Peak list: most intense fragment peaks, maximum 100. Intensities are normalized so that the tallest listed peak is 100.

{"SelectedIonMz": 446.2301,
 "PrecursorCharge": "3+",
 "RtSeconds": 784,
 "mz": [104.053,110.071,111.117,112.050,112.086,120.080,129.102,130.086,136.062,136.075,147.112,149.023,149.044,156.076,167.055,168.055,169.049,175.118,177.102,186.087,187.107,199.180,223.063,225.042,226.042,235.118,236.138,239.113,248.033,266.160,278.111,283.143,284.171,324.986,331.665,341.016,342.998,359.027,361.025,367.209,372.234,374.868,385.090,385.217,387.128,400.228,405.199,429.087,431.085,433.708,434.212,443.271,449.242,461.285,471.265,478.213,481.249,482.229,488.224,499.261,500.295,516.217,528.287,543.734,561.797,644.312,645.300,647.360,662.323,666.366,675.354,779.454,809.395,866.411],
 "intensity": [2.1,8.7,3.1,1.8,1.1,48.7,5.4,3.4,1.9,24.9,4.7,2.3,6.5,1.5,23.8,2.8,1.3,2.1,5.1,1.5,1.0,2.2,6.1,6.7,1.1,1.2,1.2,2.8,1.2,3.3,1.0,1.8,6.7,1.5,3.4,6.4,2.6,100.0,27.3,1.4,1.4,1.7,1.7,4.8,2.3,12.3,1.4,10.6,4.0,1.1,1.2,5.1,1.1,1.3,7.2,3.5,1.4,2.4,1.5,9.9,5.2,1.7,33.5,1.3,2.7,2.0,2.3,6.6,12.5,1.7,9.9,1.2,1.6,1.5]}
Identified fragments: 147.112 -> y1, 284.171 -> y2, 385.217 -> y3, 499.261 -> y4, 662.323 -> y5, 331.665 -> y5^2+, 809.395 -> y6, 405.199 -> y6^2+, 866.411 -> y7, 433.708 -> y7^2+, 400.228 -> b4, 471.265 -> b5, 236.138 -> b5^2+, 528.287 -> b6, 675.354 -> b7, 129.102 -> y1-H2O, 130.086 -> y1-NH3, 266.160 -> y2-H2O, 367.209 -> y3-H2O, 481.249 -> y4-H2O, 482.229 -> y4-NH3, 644.312 -> y5-H2O, 645.300 -> y5-NH3, 120.080 -> b2-NH3^2+, 372.234 -> a4, 443.271 -> a5, 500.295 -> a6, 647.360 -> a7, 186.087 -> internal GAG, 187.107 -> internal VS, 239.113 -> internal TH, 278.111 -> internal YN, 516.217 -> internal YNTH, 110.071 -> imm. H, 112.086 -> imm. R-NH3, 136.075 -> imm. Y, 434.212 -> y7^2+ M+1
Best candidate: RVSGAGFYNTHK
Estimated confidence: very high
Molecular formula: C59H89N19O17 | Calculated monoisotopic mass: 1335.6684 Da | Precursor mass error: +0.1 ppm | Explained intensity: 50% | Protein match: site-specific DNA-methyltransferase (adenine-specific) (CCNA_00656, A0A0H3C6A9) | Stretches of unproven order: R1-G4

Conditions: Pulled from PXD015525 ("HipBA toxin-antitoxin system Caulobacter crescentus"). The sample was sourced from Caulobacter vibrioides NA1000. Experimental condition: strain: NA1000; material: cells; genotype: wild type; time: exponential phase; medium: PYE; extract: SCX fraction, IMAC phosphopeptide enrichment. The peptides come from proteins digested with trypsin. These are HCD spectra acquired on Q Exactive.